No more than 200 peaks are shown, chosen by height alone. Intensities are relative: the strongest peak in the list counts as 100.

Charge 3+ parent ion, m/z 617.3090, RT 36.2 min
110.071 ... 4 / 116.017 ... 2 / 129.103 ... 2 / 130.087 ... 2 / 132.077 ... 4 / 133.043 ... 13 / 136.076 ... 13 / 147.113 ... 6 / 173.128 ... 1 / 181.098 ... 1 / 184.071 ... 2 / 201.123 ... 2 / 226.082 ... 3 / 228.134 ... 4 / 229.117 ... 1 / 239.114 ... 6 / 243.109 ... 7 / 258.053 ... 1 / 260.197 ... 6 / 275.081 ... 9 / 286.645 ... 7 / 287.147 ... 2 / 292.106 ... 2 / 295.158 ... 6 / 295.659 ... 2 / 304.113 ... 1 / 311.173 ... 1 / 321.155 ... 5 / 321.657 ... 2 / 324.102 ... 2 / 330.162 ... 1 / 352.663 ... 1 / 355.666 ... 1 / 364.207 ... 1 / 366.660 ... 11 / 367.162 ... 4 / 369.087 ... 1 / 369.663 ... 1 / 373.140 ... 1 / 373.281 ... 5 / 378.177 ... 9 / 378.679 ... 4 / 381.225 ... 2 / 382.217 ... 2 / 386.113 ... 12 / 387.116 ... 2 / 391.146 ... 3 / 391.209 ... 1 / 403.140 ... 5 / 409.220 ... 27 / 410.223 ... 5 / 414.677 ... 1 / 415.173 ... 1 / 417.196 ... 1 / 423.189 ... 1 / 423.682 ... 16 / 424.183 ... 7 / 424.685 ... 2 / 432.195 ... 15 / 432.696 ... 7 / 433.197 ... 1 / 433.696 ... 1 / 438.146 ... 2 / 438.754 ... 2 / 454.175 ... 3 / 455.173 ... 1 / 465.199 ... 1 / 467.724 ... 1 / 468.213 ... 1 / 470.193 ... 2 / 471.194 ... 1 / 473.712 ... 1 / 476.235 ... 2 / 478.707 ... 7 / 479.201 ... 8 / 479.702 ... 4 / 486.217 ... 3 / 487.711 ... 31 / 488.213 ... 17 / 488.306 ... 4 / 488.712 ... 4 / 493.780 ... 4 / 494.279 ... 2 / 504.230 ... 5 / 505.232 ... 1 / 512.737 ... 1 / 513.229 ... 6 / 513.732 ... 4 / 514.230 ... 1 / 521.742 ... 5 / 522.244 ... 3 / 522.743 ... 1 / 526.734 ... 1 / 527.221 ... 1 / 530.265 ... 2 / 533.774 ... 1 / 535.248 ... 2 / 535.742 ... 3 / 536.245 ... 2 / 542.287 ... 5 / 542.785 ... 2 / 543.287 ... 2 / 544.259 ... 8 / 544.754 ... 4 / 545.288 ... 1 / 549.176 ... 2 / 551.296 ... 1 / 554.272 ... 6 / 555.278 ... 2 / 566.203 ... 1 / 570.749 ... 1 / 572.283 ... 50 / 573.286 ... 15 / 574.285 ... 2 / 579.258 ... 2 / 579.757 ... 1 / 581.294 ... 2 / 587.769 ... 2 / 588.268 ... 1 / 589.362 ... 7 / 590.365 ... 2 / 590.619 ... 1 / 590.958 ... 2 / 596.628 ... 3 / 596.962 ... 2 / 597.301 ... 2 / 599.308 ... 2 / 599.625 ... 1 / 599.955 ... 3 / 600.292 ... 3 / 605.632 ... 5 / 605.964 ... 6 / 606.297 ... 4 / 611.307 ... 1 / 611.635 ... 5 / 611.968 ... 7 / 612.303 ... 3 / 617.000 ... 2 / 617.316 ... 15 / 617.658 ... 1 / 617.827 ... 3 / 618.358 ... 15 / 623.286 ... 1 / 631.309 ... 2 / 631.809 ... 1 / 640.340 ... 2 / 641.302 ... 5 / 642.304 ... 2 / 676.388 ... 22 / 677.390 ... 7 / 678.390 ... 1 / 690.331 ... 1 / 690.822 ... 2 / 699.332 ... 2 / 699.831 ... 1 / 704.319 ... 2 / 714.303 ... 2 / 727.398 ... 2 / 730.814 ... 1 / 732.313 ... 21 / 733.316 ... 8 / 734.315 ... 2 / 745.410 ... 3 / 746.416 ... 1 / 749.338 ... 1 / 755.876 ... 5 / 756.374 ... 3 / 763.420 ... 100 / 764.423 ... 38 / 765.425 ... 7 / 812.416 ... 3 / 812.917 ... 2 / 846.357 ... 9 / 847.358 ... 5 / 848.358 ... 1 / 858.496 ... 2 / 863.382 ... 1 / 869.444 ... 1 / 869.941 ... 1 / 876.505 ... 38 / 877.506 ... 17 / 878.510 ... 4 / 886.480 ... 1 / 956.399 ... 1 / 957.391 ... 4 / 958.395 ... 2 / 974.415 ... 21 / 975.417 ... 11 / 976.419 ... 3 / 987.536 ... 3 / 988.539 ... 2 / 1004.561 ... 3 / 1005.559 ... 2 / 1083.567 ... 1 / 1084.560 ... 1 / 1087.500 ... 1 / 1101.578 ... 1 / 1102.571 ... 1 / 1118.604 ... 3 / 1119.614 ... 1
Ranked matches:
1. HTGLYC(+57.02)NQLSSTDLLK (confidence 99%)
Molecular formula: C79H128N22O27S
Matched intensity: 72%
Cleavages seen: 12 of 15
Measured neutral mass: 1848.905 Da
Peak labels:
110.071 imm. H
129.103 y1-H2O
130.087 y1-NH3
133.043 imm. C(cam)
136.076 imm. Y
147.113 y1
173.128 internal LS-CO
201.123 internal LS
229.117 internal DL
239.114 b2
243.109 internal NQ
260.197 y2
275.081 internal C(+57.02)N
286.645 b5 2+
287.147 b5 2+ isotope
304.113 internal STD
324.102 internal YC(+57.02)
366.660 b6 2+
367.162 b6 2+ isotope
373.281 y3
381.225 a4
382.217 y7 2+
391.146 internal SSTD
391.209 b4-H2O
403.140 internal C(+57.02)NQ
409.220 b4
410.223 b4 isotope
414.677 b7-H2O 2+
415.173 b7-NH3 2+
417.196 internal STDL
423.682 b7 2+
424.183 b7 2+ isotope
424.685 b7 2+ 2nd isotope
438.146 internal YC(+57.02)N
438.754 y8 2+
478.707 b8-H2O 2+
479.201 b8-NH3 2+
479.702 b8-NH3 2+ isotope
487.711 b8 2+
488.213 b8 2+ isotope
488.306 y4
488.712 b8 2+ 2nd isotope
493.780 y9-H2O 2+
494.279 y9-H2O 2+ isotope
535.248 b9-H2O 2+
535.742 b9-NH3 2+
536.245 b9-NH3 2+ isotope
544.259 b9 2+
551.296 y10-NH3 2+
554.272 b5-H2O
555.278 b5-H2O isotope
566.203 internal YC(+57.02)NQ
572.283 b5
573.286 b5 isotope
574.285 b5 2nd isotope
579.258 b10-NH3 2+
579.757 b10-NH3 2+ isotope
587.769 b10 2+
588.268 b10 2+ isotope
611.307 precursor-H2O 3+
611.635 precursor-NH3 3+
611.968 precursor-NH3 3+ isotope
612.303 precursor-NH3 3+ 2nd isotope
631.309 y11-NH3 2+
631.809 y11-NH3 2+ isotope
676.388 y6
677.390 y6 isotope
678.390 y6 2nd isotope
704.319 a6
714.303 b6-H2O
730.814 b13-NH3 2+
732.313 b6
733.316 b6 isotope
734.315 b6 2nd isotope
745.410 y7-H2O
746.416 y7-H2O isotope
763.420 y7
764.423 y7 isotope
765.425 y7 2nd isotope
846.357 b7
847.358 b7 isotope
848.358 b7 2nd isotope
858.496 y8-H2O
876.505 y8
877.506 y8 isotope
878.510 y8 2nd isotope
956.399 b8-H2O
957.391 b8-NH3
958.395 b8-NH3 isotope
974.415 b8
975.417 b8 isotope
976.419 b8 2nd isotope
987.536 y9-NH3
988.539 y9-NH3 isotope
1004.561 y9
1005.559 y9 isotope
1087.500 b9
1101.578 y10-NH3
1118.604 y10
1119.614 y10 isotope

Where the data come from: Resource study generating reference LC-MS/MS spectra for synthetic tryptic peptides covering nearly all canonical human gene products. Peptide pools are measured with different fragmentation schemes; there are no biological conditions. For these spectra the fragmentation method was HCD. These are synthetic peptides, not a digest.